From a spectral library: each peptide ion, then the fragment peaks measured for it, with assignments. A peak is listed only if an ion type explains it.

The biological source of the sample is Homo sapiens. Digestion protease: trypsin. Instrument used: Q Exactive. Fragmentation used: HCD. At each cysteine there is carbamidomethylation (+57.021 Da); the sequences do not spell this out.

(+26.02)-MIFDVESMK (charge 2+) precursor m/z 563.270
102.055[2][immonium E] 104.053[4][immonium M] 120.081[17][immonium F] 129.102[8][y1-H2O+] 130.068[100][a1+]
130.086[5][y1-NH3+] 147.113[10][y1+] 158.063[26][b1+] 187.108[3][int(DV-CO)] 215.103[3][int(DV)]
229.118[3][int(VE)] 243.152[45][a2+] 263.103[4][int(FD)] 271.147[12][b2+] 278.152[7][y2+]
298.137[2][int(VES-H2O)] 316.147[4][int(VES)] 344.146[2][int(DVE)] 362.170[4][int(FDV)] 365.185[17][y3+]
431.175[7][int(DVES)] 476.215[4][y4-H2O+] 491.214[2][int(FDVE)] 494.226[8][y4+] 533.243[5][b4+]
593.295[12][y5+] 708.320[7][y6+] 855.390[25][y7+] 968.471[2][y8+]
Estimated confidence: good

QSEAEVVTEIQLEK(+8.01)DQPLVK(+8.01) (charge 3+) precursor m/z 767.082
101.071[94][a1+] 102.055[100][immonium E] 137.116[73][y1-H2O+] 155.127[67][y1+] 183.149[35][int(PL-CO)]
188.103[25][a2+] 198.087[30][b2-H2O+] 199.071[38][b2-NH3+] 201.087[92][int(EA)] 201.123[34][int(VT)]
211.144[34][int(PL)] 216.097[36][b2+] 229.117[27][int(EV)] 231.096[37][int(TE)] 242.149[24][int(IQ)]
254.195[47][y2+] 300.153[26][int(AEV)] 327.128[24][b3-H2O+] 328.113[88][b3-NH3+] 345.138[19][b3+]
398.165[22][b4-H2O+] 399.149[67][b4-NH3+] 464.332[63][y4+] 527.207[29][b5-H2O+] 528.193[38][b5-NH3+]
575.365[30][y5-NH3+] 592.393[27][y5+] 626.277[31][b6-H2O+] 707.417[24][y6+] 725.341[29][b7-H2O+]
761.080[21][p-H2O+++] 778.944[49][y13++] 843.525[31][y7+] 878.014[24][y15++] 909.450[20][b16-H2O++]
942.540[19][y16++] 972.570[40][y8+] 1085.653[47][y9+] 1213.718[30][y10+]
Estimated confidence: firm